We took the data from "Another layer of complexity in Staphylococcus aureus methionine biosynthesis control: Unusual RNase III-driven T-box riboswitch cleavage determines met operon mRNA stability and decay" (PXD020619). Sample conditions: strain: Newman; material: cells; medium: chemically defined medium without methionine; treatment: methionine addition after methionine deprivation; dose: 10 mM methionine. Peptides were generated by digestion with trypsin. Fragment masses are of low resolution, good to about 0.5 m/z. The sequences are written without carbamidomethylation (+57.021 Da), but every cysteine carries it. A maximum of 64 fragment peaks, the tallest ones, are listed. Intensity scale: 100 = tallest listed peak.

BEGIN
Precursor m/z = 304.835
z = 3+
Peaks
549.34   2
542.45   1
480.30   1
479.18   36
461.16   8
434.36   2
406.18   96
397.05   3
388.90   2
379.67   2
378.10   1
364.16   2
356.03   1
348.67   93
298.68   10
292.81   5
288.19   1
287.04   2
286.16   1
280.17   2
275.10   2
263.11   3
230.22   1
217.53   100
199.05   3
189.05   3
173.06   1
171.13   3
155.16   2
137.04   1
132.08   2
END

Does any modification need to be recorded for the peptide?
Reportable modification: yes; a heavy SILAC label on R6 and a heavy SILAC label on K7.

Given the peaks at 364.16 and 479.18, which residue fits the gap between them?
The observed gap, 115.02, agrees with the residue mass of aspartate (D), 115.03.

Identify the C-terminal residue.
Lysine (K).

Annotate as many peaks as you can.
a2 at 189.05 | b2-H2O at 199.05 | p-H2O+++ at 298.68 | y5++ at 348.67 | b3 at 364.16 | y6++ at 406.18 | b4-H2O at 461.16 | b4 at 479.18 | b4 isotope at 480.30

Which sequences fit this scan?
TDFDLR[Label:13C(6)15N(4)]K[Label:13C(6)15N(2)], probability 99%

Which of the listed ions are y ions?
y5 and y6.

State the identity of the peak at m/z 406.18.
m/z 406.18 is y6++: the last 6 residues (DFDLRK), charge 2+.

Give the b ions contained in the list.
b3 and b4.

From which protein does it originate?
Glycine--tRNA ligase (glyQS, A6QHA8), residues 298 to 304.